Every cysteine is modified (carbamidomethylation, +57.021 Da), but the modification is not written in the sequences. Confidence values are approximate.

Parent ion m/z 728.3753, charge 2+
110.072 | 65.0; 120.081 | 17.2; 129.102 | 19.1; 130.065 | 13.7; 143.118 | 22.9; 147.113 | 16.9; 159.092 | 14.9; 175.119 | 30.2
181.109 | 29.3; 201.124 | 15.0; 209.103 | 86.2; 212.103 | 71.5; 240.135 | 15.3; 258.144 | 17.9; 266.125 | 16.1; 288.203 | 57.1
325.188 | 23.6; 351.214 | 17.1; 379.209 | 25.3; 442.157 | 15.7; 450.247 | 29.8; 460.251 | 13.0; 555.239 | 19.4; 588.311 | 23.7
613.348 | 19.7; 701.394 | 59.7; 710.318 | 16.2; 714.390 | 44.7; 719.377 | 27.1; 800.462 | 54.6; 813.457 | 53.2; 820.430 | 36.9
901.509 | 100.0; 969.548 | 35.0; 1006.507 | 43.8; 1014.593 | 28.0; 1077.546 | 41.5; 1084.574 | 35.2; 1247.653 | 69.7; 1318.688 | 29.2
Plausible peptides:
#1 HAGLAWSATAPFAR, 0.99
Chemical formula: C67H98N20O17
Theoretical neutral mass: 1454.7419 Da
Precursor mass error: -4.0 ppm
Intensity explained: 42%
Bond coverage: 7 of 13
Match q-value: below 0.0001
Protein: Phosphoribosylformylglycinamidine cyclo-ligase (purM, A0ABX6ERD2)
Residues the ladder does not order: S7-A13
Fragment assignments: imm. H 110.072; imm. F 120.081; imm. W 159.092; y1 175.119; a2 181.109; b2 209.103; b3 266.125; a4 351.214; b4 379.209; b5 450.247; precursor-H2O^2+ 719.377; y8 820.430; y9 1006.507; y10 1077.546; y12 1247.653; y13 1318.688

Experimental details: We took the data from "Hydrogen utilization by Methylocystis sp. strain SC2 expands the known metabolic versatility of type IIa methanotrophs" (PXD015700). Species: Methylocystis hydrogenophila. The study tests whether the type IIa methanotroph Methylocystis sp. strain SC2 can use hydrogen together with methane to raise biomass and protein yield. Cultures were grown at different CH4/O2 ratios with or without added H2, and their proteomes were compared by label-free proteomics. Sample conditions: strain: SC2; material: cells. Digestion enzyme: trypsin. Source instrument: Q Exactive.